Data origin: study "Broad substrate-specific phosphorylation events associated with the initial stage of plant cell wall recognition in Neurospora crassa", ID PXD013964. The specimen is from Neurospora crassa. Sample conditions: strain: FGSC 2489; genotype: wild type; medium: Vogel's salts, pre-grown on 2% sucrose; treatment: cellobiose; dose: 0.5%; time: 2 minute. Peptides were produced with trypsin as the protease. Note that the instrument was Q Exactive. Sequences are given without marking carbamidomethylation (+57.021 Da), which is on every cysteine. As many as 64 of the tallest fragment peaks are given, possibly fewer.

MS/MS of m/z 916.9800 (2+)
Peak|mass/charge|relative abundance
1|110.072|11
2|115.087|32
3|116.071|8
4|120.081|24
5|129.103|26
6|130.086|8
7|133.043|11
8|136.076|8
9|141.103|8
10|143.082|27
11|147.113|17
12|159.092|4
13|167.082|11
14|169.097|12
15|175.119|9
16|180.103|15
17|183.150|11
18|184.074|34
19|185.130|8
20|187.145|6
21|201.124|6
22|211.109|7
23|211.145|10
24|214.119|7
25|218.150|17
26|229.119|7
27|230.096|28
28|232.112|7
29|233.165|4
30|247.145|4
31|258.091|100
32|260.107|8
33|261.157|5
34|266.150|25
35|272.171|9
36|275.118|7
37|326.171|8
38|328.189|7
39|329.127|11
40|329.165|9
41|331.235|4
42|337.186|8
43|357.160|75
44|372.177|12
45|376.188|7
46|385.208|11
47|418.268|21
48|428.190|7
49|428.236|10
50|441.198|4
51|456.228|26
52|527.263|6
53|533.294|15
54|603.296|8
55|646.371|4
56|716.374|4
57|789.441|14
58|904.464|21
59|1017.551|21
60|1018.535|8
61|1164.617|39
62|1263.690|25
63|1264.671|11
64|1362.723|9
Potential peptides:
1. AAAPCVVFLDE(me)LDSIAK (confidence 0.90)
Mods: methylation on E11
Chemical formula: C82H133N19O26S
Precursor mass error: +3.5 ppm
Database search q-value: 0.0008
Neutral mass: 1831.945 Da
Order not fixed by the main ion series: P4-V6, E11-L12
Peak labels:
* 115.09 = a2
* 120.08 = imm. F
* 129.10 = y1-H2O
* 130.09 = y1-NH3
* 133.04 = imm. C(cam)
* 143.08 = b2
* 147.11 = y1
* 201.12 = y2-NH3
* 214.12 = b3
* 218.15 = y2
* 329.13 = internal APC
* 331.24 = y3
* 357.16 = internal PCV
* 372.18 = internal LDE(me)
* 376.19 = internal FLD
* 418.27 = y4
* 456.23 = internal PCVV
* 533.29 = y5
* 603.30 = internal PCVVF
* 789.44 = y7
* 904.46 = y8
* 1017.55 = y9
* 1164.62 = y10
* 1263.69 = y11